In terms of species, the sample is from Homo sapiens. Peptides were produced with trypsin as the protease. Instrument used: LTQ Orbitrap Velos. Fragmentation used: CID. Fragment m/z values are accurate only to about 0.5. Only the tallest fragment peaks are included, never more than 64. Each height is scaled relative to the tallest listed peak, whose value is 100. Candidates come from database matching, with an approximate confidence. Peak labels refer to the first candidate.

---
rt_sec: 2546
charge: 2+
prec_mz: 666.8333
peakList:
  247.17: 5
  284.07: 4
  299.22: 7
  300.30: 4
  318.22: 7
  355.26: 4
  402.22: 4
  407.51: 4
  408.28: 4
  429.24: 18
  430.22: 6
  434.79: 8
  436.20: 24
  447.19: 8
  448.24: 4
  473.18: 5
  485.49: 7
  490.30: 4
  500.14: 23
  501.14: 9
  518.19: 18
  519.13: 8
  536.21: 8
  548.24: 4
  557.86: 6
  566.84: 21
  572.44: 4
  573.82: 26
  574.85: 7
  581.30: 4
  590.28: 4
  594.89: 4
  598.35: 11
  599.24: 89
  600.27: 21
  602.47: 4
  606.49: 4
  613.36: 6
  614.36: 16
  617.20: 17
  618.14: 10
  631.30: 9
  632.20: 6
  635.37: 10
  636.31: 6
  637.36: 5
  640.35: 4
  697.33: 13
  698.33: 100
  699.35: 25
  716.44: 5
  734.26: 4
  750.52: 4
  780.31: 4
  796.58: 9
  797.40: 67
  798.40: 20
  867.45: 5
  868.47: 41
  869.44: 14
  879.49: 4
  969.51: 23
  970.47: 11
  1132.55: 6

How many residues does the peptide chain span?
The peptide has 11 residues.

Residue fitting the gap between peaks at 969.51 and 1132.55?
With a residue mass of 163.06, tyrosine (Y) matches the gap of 163.04.

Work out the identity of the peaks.
299.22 [y2] | 436.20 [y3] | 599.24 [y4] | 698.33 [y5] | 797.40 [y6] | 868.47 [y7] | 434.79 [y7++] | 969.51 [y8] | 1132.55 [y9] | 566.84 [y9++] | 602.47 [y10++] | 536.21 [b5] | 635.37 [b6] | 734.26 [b7] | 581.30 [y4-H2O] | 780.31 [y6-NH3] | 447.19 [b4-H2O] | 518.19 [b5-H2O] | 617.20 [b6-H2O] | 716.44 [b7-H2O] | 879.49 [b8-H2O] | 448.24 [b4-H2O 13C] | 519.13 [b5-H2O 13C] | 600.27 [y4 13C] | 636.31 [b6 13C] | 699.35 [y5 13C] | 798.40 [y6 13C] | 869.44 [y7 13C] | 970.47 [y8 13C]

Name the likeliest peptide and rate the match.
EAYTAVVYHNR(+10)
Estimated confidence: 99%

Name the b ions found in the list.
b5, b6 and b7.